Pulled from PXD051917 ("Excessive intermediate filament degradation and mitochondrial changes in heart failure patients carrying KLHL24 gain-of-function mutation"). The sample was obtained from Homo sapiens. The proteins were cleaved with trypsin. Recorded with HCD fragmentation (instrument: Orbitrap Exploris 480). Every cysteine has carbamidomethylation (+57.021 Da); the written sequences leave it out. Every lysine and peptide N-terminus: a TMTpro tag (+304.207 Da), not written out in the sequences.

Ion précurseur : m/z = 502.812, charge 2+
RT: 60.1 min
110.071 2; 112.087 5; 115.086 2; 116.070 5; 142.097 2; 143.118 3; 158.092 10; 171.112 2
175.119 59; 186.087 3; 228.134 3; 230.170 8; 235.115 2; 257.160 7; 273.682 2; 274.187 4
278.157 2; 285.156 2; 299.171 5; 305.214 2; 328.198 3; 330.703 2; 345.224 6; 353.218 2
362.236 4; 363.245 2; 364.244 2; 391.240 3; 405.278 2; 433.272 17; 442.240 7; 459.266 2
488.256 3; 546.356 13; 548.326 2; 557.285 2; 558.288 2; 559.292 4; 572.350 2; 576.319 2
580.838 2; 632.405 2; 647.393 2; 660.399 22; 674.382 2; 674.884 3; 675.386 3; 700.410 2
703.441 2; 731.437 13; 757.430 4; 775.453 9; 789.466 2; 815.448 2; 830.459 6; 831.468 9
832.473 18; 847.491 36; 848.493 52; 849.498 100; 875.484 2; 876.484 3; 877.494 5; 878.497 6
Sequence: GALNAVR
Certainty: 0.99
Modified residues: only the fixed ones | Formula: C37[13C]7H78N12[15N]2O12 | Monoisotopic mass: 1003.6099 Da | Intensity explained: 37% | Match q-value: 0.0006 | Protein match: Serine racemase (SRR, Q9GZT4) | Protein positions: 59-65 | Protein's organism: Homo sapiens | Neutral mass: 1003.609 Da | Order not fixed by the main ion series: none
What each peak is: 175.12 [y1], 660.40 [b4], 433.27 [b2], 731.44 [b5], 546.36 [b3], 158.09 [y1-17], 257.16 [y2-17], 442.24 [y4-17], 345.22 [y3], 112.09 [imm(R-17)], 299.17 [int ALN], 362.24 [b1], 274.19 [y2], 328.20 [y3-17], 459.27 [y4], 285.16 [int NAV], 703.44 [a5], 305.21 [cleaved tag], 632.41 [a4], 572.35 [y5], 405.28 [a2]